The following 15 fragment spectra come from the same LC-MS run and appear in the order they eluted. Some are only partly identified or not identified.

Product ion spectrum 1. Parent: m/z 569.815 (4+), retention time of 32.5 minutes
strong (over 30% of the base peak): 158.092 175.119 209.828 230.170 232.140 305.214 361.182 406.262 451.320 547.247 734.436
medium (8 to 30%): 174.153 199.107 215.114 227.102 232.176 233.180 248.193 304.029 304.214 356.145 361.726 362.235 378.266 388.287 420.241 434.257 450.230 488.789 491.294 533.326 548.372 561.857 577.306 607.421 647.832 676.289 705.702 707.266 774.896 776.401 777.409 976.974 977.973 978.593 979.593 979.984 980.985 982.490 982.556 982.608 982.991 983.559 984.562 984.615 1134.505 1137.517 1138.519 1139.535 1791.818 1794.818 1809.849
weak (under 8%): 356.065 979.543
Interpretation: [TMTpro]-EK[TMTpro]N[Deamidated]GK[TMTpro]EEGEEGR picked at isotope +1
Assignment confidence: 90%
PTMs: a TMTpro tag on the N-terminus, a TMTpro tag on K2, deamidation on N3 and a TMTpro tag on K5 | Protein match: Nodal modulator 1 (Nomo1, D3ZSA9)
Explained peaks: 158.092 y1-NH3 | 175.119 y1 | 215.114 y2-NH3 | 232.140 y2 | 305.214 intact tag | 361.182 y3 | 406.262 a1 | 434.257 b1 | 491.294 b3²⁺ | 547.247 y5 | 647.832 y9²⁺ | 676.289 y6

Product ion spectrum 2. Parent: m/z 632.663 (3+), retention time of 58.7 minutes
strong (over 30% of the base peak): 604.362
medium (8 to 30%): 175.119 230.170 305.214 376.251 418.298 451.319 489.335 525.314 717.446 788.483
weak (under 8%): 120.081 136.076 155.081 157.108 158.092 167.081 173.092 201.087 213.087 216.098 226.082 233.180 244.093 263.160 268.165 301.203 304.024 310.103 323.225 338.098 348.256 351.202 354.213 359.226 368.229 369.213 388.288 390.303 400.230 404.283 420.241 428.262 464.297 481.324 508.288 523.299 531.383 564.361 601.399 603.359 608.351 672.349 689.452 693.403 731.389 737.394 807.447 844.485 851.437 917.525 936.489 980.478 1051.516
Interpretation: [TMTpro]-VEALQSGGGQERGM[Oxidation]R picked at isotope +1
Assignment confidence: 40%
Explained peaks: 157.108 y1-H2O | 158.092 y1-NH3 | 175.119 y1 | 305.214 intact tag | 404.283 b1 | 604.362 b3 | 689.452 a4 | 717.446 b4

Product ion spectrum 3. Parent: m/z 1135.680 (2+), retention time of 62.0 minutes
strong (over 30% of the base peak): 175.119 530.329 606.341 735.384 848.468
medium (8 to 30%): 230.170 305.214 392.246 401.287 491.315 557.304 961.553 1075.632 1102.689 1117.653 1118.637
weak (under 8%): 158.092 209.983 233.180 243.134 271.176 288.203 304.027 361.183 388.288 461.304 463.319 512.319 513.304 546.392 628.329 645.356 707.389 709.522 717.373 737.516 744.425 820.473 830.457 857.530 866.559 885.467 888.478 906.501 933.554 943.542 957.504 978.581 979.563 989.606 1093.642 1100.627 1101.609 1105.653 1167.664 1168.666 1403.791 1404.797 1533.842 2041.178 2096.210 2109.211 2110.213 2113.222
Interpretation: [TMTpro]-K[TMTpro]EWDLK[TMTpro]PVADR picked at isotope +1
Assignment confidence: 99%
PTMs: a TMTpro tag on the N-terminus, a TMTpro tag on K1 and a TMTpro tag on K6 | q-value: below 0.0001
Explained peaks: 158.092 y1-NH3 | 175.119 y1 | 305.214 intact tag | 361.183 y3 | 557.304 y5 | 709.522 a1 | 737.516 b1 | 866.559 b2 | 989.606 y6 | 1102.689 y7 | 1167.664 b4 | 1168.666 b4 isotope | 1403.791 y9 | 1404.797 y9 isotope

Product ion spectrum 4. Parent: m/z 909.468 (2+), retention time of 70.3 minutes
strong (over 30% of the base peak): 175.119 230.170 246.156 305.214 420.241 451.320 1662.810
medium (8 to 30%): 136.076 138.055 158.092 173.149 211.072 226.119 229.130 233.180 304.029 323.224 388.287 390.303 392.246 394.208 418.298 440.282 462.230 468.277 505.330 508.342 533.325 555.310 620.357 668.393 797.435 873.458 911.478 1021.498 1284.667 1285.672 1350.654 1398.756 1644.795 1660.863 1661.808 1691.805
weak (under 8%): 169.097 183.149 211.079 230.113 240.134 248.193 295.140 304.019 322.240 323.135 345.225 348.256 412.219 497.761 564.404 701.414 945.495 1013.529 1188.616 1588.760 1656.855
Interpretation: [TMTpro]-YSLENTLTESEAR picked at isotope +1
Assignment confidence: 99%
PTMs: a TMTpro tag on the N-terminus | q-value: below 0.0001
Explained peaks: 136.076 imm Y | 158.092 y1-NH3 | 175.119 y1 | 229.130 y2-NH3 | 246.156 y2 | 305.214 intact tag | 440.282 a1 | 462.230 y4 | 468.277 b1 | 555.310 b2 | 668.393 b3 | 797.435 b4 | 911.478 b5

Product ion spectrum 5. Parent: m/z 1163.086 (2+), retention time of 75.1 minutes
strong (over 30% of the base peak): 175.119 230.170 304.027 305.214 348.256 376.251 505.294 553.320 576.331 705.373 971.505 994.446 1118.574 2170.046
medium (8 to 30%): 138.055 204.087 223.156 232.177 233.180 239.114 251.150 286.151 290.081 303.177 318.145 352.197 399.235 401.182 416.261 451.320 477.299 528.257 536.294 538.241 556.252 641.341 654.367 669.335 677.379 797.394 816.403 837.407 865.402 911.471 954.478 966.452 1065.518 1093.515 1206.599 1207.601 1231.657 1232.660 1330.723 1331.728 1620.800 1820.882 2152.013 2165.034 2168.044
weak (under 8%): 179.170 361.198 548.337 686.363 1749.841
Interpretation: [TMTpro]-AEAEC[Carbamidomethyl]EVLFPGYTHLQR picked at isotope +1
Assignment confidence: 99%
PTMs: a TMTpro tag on the N-terminus and carbamidomethylation on C5 | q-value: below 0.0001 | Protein match: Argininosuccinate lyase (Asl, P20673)
Explained peaks: 175.119 y1 | 223.156 int. HL-CO | 239.114 int. TH | 251.150 int. HL | 286.151 y2-NH3 | 290.081 int. EC[Carbamidomethyl] | 303.177 y2 | 305.214 intact tag | 318.145 int. PGY | 348.256 a1 | 352.197 int. THL | 376.251 b1 | 399.235 y3-NH3 | 416.261 y3 | 477.299 a2 | 505.294 b2 | 536.294 y4-NH3 | 548.337 a3 | 553.320 y4 | 556.252 int. PGYTH | 576.331 b3 | 654.367 y5 | 669.335 int. PGYTHL | 677.379 a4 | 705.373 b4 | 837.407 a5 | 865.402 b5 | 954.478 y8-NH3 | 966.452 y16-NH3²⁺ | 971.505 y8 | 994.446 b6 | 1065.518 a7 | 1093.515 b7 | 1118.574 y9 | 1206.599 b8 | 1207.601 b8 isotope | 1231.657 y10 | 1232.660 y10 isotope | 1330.723 y11 | 1331.728 y11 isotope

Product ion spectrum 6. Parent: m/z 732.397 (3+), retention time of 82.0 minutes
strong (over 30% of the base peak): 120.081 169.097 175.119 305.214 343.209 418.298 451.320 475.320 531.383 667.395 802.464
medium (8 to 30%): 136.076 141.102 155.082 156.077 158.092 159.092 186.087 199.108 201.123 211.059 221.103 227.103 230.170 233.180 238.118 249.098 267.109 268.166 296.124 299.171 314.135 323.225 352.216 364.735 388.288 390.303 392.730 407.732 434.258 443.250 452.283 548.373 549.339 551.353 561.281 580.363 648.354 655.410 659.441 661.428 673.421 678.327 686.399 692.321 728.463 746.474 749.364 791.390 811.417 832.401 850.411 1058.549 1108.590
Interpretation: [TMTpro]-LMHQALEDLPQGVDPAR picked at isotope +1
Assignment confidence: 45%
Explained peaks: 158.092 y1-NH3 | 175.119 y1 | 305.214 intact tag | 343.209 y3 | 390.303 a1 | 407.732 b4²⁺ | 418.298 b1 | 443.250 b5²⁺ | 549.339 b2 | 686.399 b3

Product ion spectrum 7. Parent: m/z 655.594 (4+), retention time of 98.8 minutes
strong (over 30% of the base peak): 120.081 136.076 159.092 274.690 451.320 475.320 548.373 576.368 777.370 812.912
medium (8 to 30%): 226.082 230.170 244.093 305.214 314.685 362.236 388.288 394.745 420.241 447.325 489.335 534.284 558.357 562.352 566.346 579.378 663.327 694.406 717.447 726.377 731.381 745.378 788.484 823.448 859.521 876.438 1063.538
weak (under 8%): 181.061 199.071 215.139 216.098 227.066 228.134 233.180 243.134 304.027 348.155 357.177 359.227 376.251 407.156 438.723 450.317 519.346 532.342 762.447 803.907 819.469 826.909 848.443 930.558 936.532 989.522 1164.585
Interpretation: [TMTpro]-DNENVINEYSSILEDQK[TMTpro] picked at isotope +1
Assignment confidence: 98%
PTMs: a TMTpro tag on the N-terminus and a TMTpro tag on K17 | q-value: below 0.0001 | Protein match: Fibrinogen beta chain (Fgb, P14480)
Explained peaks: 136.076 imm Y | 305.214 intact tag | 357.177 int. INE | 407.156 int. NEY | 420.241 b1 | 451.320 y1 | 534.284 b2 | 562.352 y2-NH3 | 579.378 y2 | 663.327 b3 | 694.406 y3 | 777.370 b4 | 823.448 y4 | 848.443 a5 | 876.438 b5 | 936.532 y5 | 989.522 b6

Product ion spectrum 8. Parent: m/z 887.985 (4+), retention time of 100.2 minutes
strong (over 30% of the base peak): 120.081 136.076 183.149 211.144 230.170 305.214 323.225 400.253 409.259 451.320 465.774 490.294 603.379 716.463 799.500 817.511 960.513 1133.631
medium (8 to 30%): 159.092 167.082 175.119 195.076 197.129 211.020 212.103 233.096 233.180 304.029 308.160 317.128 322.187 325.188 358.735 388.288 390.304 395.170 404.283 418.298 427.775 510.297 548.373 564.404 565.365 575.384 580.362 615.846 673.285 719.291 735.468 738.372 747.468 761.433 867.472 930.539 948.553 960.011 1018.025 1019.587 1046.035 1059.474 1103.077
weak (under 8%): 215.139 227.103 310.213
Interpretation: [TMTpro]-GQILTMANPIIGN[Deamidated]GGAPDTTARDELGLNK[TMTpro] picked at isotope +2
Assignment confidence: 90%
PTMs: a TMTpro tag on the N-terminus, deamidation on N13 and a TMTpro tag on K29 | Protein match: Carbamoyl-phosphate synthase [ammonia], mitochondrial (Cps1, P07756)
Explained peaks: 183.149 int. PI-CO | 197.129 int. LT-H2O | 211.144 int. PI | 212.103 int. NP | 215.139 int. LT | 233.096 int. TM | 305.214 intact tag | 317.128 int. MAN | 325.188 int. NPI | 451.320 y1 | 490.294 b2 | 565.365 y2 | 575.384 a3 | 603.379 b3 | 716.463 b4 | 735.468 y4 | 761.433 y11²⁺ | 799.500 b5-H2O | 817.511 b5 | 867.472 y13²⁺ | 930.539 b6-H2O | 948.553 b6 | 960.011 y16²⁺ | 960.513 y16²⁺ isotope | 1019.587 b7 | 1046.035 y18²⁺ | 1133.631 b8

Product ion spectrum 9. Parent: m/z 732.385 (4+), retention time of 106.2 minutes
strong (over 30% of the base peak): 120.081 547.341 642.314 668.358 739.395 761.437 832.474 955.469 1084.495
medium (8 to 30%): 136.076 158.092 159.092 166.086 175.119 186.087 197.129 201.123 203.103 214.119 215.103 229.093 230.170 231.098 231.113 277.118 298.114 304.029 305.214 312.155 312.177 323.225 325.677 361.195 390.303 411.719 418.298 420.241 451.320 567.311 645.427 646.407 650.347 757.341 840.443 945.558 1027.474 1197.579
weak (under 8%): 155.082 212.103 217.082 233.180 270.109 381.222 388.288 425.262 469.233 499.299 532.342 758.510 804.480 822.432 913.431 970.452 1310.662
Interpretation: [TMTpro]-LEVDAIVNAANNSLLGGGGVDGC[Carbamidomethyl]IHR picked at isotope +1
Assignment confidence: 98%
PTMs: a TMTpro tag on the N-terminus and carbamidomethylation on C23 | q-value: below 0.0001 | Protein match: ADP-ribose glycohydrolase MACROD1 (Macrod1, Q8K4G6)
Explained peaks: 158.092 y1-NH3 | 175.119 y1 | 186.087 int. NA | 201.123 int. SL | 214.119 int. VN | 215.103 int. VD | 229.093 int. NN | 305.214 intact tag | 312.177 y2 | 390.303 a1 | 418.298 b1 | 425.262 y3 | 547.341 b2 | 642.314 y5 | 646.407 b3 | 757.341 y6 | 761.437 b4 | 804.480 a5 | 832.474 b5 | 913.431 y8 | 945.558 b6 | 970.452 y9 | 1027.474 y10 | 1084.495 y11 | 1197.579 y12 | 1310.662 y13

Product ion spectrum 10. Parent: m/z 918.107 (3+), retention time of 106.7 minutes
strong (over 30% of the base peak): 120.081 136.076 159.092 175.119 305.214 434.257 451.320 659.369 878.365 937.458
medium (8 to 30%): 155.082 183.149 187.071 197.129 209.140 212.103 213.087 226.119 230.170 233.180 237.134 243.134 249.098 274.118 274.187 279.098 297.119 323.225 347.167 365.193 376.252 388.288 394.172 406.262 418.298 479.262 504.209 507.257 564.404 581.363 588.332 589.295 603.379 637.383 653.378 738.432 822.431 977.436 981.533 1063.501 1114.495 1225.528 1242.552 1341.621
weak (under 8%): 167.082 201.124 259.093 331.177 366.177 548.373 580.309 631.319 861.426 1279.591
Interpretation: [TMTpro]-EPGAYDWSSIVQHVC[Carbamidomethyl]ELEGDR picked at isotope +1
Assignment confidence: 99%
PTMs: a TMTpro tag on the N-terminus and carbamidomethylation on C15 | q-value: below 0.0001
Explained peaks: 136.076 imm Y | 155.082 int. PG | 159.092 imm W | 175.119 y1 | 187.071 int. EG | 201.124 int. SI | 209.140 int. HV-CO | 226.119 int. PGA | 237.134 int. HV | 243.134 int. EL | 274.118 int. WS | 279.098 int. YD | 305.214 intact tag | 347.167 y3 | 365.193 int. VQH | 406.262 a1 | 434.257 b1 | 504.209 int. PGAYD | 588.332 b3 | 589.295 y5 | 659.369 b4 | 822.431 b5 | 878.365 y7 | 937.458 b6 | 977.436 y8 | 1114.495 y9 | 1225.528 y10-NH3 | 1242.552 y10 | 1279.591 b9-H2O | 1341.621 y11

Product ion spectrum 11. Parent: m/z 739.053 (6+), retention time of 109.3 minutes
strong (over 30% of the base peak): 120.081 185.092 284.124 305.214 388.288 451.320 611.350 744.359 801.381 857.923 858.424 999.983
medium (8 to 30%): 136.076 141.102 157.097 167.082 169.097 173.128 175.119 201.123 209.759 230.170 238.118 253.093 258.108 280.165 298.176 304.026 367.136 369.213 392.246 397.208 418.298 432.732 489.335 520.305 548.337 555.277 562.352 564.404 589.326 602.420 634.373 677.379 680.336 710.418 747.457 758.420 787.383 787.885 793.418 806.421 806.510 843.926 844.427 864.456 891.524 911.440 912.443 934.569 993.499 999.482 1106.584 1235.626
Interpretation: [TMTpro]-SQC[Carbamidomethyl]LAEIEHDNIPADLPSIAADFVEDK[TMTpro]EVC[Carbamidomethyl]K[TMTpro] picked at isotope +3
Assignment confidence: 99%
PTMs: a TMTpro tag on the N-terminus, carbamidomethylation on C3, a TMTpro tag on K27, carbamidomethylation on C30 and a TMTpro tag on K31 | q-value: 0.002 | Protein match: Albumin (Alb, P02770)
Explained peaks: 120.081 imm F | 141.102 int. PA-CO | 157.097 int. PS-CO | 167.082 int. PS-H2O | 169.097 int. PA | 173.128 int. SI-CO | 185.092 int. PS | 201.123 int. SI | 253.093 int. HD | 258.108 int. AAD | 280.165 int. LPS-H2O | 284.124 int. PAD | 298.176 int. LPS | 305.214 intact tag | 367.136 int. HDN | 369.213 int. PSIA | 392.246 b1 | 397.208 int. IPAD | 451.320 y1 | 520.305 b2 | 548.337 int. DK[TMTpro] | 555.277 int. PSIAAD | 562.352 int. K[TMTpro]E | 611.350 y2 | 677.379 int. EDK[TMTpro] | 680.336 b3 | 710.418 y3 | 744.359 b10²⁺ | 758.420 y7²⁺ | 793.418 b4 | 801.381 b11²⁺ | 806.421 int. EDK[TMTpro]E | 857.923 b12²⁺ | 858.424 b12²⁺ isotope | 864.456 b5 | 993.499 b6 | 999.482 b15²⁺ | 999.983 b15²⁺ isotope | 1106.584 b7 | 1235.626 b8

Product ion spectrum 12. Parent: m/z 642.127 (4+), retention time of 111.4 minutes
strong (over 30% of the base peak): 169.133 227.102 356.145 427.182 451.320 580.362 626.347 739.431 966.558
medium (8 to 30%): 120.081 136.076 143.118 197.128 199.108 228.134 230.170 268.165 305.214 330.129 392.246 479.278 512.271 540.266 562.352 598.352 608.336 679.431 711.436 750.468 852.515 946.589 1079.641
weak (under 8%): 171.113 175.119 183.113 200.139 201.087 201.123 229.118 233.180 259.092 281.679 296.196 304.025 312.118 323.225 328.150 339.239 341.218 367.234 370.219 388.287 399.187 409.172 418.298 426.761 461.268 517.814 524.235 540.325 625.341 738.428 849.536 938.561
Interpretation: [TMTpro]-SSFLLNLPEEAIPVAVEK[TMTpro] picked at isotope +1
Assignment confidence: 99%
PTMs: a TMTpro tag on the N-terminus and a TMTpro tag on K18 | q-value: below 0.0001
Explained peaks: 120.081 imm F | 143.118 int. VA-CO | 169.133 int. PV-CO | 171.113 int. VA | 197.128 int. PV | 199.108 int. PE-CO | 200.139 int. LN-CO | 201.087 int. EA | 201.123 int. VE-CO | 227.102 int. PE | 228.134 int. LN | 229.118 int. VE | 259.092 int. EE | 268.165 int. PVA | 281.679 y2-H2O²⁺ | 305.214 intact tag | 312.118 int. EEA-H2O | 330.129 int. EEA | 341.218 int. LLN | 356.145 int. PEE | 367.234 int. PVAV | 392.246 b1 | 427.182 int. PEEA | 451.320 y1 | 461.268 b2-H2O | 479.278 b2 | 540.266 int. PEEAI | 562.352 y2-H2O | 580.362 y2 | 598.352 a3 | 608.336 b3-H2O | 626.347 b3 | 679.431 y3 | 711.436 a4 | 739.431 b4 | 750.468 y4 | 849.536 y5 | 852.515 b5 | 938.561 a6 | 946.589 y6 | 966.558 b6 | 1079.641 b7

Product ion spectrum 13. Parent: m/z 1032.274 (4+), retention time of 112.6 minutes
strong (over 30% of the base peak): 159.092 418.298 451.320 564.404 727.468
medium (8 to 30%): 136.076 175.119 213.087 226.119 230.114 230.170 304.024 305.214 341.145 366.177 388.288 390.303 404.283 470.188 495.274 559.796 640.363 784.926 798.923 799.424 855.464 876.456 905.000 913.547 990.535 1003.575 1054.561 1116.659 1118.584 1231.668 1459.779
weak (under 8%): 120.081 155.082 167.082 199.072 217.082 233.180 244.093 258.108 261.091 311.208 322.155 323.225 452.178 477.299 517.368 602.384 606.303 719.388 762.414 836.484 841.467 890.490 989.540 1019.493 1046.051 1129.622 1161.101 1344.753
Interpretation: [TMTpro]-LPSC[Carbamidomethyl]NLEIIDHIVGNQPDQEMESASEWYLK[TMTpro] picked at isotope +2
Assignment confidence: 99%
PTMs: a TMTpro tag on the N-terminus, carbamidomethylation on C4 and a TMTpro tag on K30 | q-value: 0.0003 | Protein match: 4-hydroxyphenylpyruvate dioxygenase (Hpd, P32755)
Explained peaks: 136.076 imm Y | 159.092 imm W | 199.072 int. ES-H2O | 213.087 int. PD | 217.082 int. ES | 226.119 int. QP | 230.114 int. QE-CO | 244.093 int. DQ | 258.108 int. QE | 261.091 int. EM | 305.214 intact tag | 341.145 int. QPD | 366.177 int. IDH | 390.303 a1 | 418.298 b1 | 451.320 y1 | 470.188 int. PDQE | 564.404 y2 | 602.384 b3 | 727.468 y3 | 762.414 b4 | 798.923 b11²⁺ | 799.424 b11²⁺ isotope | 855.464 b12²⁺ | 876.456 b5 | 905.000 b13²⁺ | 913.547 y4 | 989.540 b6 | 990.535 b15²⁺ | 1046.051 b16-NH3²⁺ | 1054.561 b16²⁺ | 1118.584 b7 | 1129.622 y6 | 1231.668 b8 | 1344.753 b9 | 1459.779 b10

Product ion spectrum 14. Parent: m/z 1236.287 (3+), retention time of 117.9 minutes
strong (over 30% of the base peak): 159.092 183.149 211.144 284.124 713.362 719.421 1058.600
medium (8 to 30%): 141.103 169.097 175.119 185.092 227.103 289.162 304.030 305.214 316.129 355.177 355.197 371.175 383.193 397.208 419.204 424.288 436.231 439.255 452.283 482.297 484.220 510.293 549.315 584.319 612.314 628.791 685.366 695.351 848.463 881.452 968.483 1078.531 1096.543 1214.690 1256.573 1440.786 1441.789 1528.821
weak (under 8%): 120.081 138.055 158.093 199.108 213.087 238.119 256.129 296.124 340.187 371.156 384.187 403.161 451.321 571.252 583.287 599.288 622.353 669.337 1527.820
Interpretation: [TMTpro]-FC[Carbamidomethyl]TPASQC[Carbamidomethyl]PIIDPAWESPEGVPIEGIIFGGR picked at isotope +2
Assignment confidence: 99%
PTMs: a TMTpro tag on the N-terminus, carbamidomethylation on C2 and carbamidomethylation on C8 | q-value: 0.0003 | Protein match: Phosphoenolpyruvate carboxykinase, cytosolic [GTP] (Pck1, P07379)
Explained peaks: 120.081 imm F | 141.103 int. PA-CO | 158.093 y1-NH3 | 159.092 imm W | 169.097 int. PA | 175.119 y1 | 183.149 int. PI-CO | 185.092 int. SP | 199.108 int. TP | 211.144 int. PI | 213.087 int. DP | 227.103 int. PE | 238.119 int. PAS-H2O | 256.129 int. PAS | 284.124 int. DPA | 289.162 y3 | 305.214 intact tag | 316.129 int. WE | 340.187 int. PIE | 355.177 int. PAW | 371.156 int. SPEG | 371.175 int. C[Carbamidomethyl]PI | 383.193 int. PEGV | 384.187 int. PASQ | 397.208 int. IDPA | 403.161 int. WES | 419.204 y4-NH3 | 424.288 a1 | 436.231 y4 | 439.255 int. PIID | 452.283 b1 | 484.220 int. PAWE | 510.293 int. PIEGI | 549.315 y5 | 571.252 int. PAWES | 584.319 a2 | 612.314 b2 | 685.366 a3 | 695.351 b3-H2O | 713.362 b3 | 719.421 y7 | 848.463 y8 | 881.452 b5 | 968.483 b6 | 1058.600 y10 | 1078.531 b7-H2O | 1096.543 b7 | 1214.690 y12 | 1256.573 b8 | 1440.786 y14 | 1441.789 y14 isotope | 1527.820 y15 | 1528.821 y15 isotope

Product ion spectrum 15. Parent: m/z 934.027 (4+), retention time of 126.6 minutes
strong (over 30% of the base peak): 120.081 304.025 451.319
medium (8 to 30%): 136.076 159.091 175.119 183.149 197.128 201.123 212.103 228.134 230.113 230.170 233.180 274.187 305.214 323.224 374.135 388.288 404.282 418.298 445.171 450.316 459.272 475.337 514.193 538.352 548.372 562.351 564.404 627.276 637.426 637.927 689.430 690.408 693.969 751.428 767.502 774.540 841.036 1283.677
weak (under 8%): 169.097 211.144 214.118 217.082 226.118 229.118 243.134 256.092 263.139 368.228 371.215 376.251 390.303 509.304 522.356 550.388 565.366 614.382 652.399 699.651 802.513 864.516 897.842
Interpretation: [TMTpro]-VLK[TMTpro]PGGLLFFWEHVSEPQGSQALLWQR picked at isotope +2
Assignment confidence: 85%
PTMs: a TMTpro tag on the N-terminus and a TMTpro tag on K3 | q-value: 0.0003 | Protein match: Thiol S-methyltransferase TMT1B (Tmt1b, Q562C4)
Explained peaks: 120.081 imm F | 159.091 imm W | 175.119 y1 | 305.214 intact tag | 404.282 b1 | 475.337 b3²⁺ | 637.426 b7²⁺ | 637.927 b7²⁺ isotope | 693.969 b8²⁺ | 767.502 b9²⁺ | 841.036 b10²⁺ | 1283.677 y11

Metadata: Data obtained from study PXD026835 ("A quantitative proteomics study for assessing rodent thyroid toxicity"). The specimen is from Rattus norvegicus. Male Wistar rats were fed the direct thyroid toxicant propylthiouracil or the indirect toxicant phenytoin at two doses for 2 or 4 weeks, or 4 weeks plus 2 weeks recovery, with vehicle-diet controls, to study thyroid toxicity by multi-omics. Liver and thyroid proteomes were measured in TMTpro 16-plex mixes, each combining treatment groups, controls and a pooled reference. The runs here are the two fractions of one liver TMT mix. Digestion: trypsin. The mass spectrometer used was Q Exactive HF, with HCD as the fragmentation method.